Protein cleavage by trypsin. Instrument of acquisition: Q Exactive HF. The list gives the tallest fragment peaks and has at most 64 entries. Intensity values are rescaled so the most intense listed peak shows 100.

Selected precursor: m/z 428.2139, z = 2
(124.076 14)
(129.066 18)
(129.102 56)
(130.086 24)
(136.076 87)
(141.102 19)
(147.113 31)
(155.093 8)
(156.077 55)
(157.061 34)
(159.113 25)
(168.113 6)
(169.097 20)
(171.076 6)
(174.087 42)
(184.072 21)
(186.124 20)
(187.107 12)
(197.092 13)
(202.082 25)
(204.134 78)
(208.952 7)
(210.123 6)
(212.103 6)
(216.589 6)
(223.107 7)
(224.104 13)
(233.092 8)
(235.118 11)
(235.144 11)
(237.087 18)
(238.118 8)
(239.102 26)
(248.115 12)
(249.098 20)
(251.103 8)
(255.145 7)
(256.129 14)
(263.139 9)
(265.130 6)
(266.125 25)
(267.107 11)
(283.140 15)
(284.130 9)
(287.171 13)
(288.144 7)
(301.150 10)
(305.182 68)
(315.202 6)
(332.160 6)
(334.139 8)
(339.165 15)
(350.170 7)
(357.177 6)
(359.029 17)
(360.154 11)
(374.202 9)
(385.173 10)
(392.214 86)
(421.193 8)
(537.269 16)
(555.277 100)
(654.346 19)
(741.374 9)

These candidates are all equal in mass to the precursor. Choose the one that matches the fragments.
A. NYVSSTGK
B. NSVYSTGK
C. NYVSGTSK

The peptide is NSVYSTGK (B). Matching the b and y ions to the spectrum gives 5 for A, 9 for B and 3 for C.

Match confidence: 0.99
Matched peaks:
555.277  y_5
136.076  imm. Y
392.214  y_4
204.134  y_2
305.182  y_3
129.102  y_1-H2O
174.087  a_2
147.113  y_1
202.082  b_2
130.086  y_1-NH3
184.072  b_2-H2O
186.124  y_2-H2O
654.346  y_6
537.269  y_5-H2O
283.140  b_3-H2O
287.171  y_3-H2O
187.107  y_2-NH3
235.144  int VY-CO
301.150  b_3
374.202  y_4-H2O
741.374  y_7
263.139  int VY
233.092  int YS-H2O
251.103  int YS
350.170  int SVY
223.107  int YS-CO
332.160  int SVY-H2O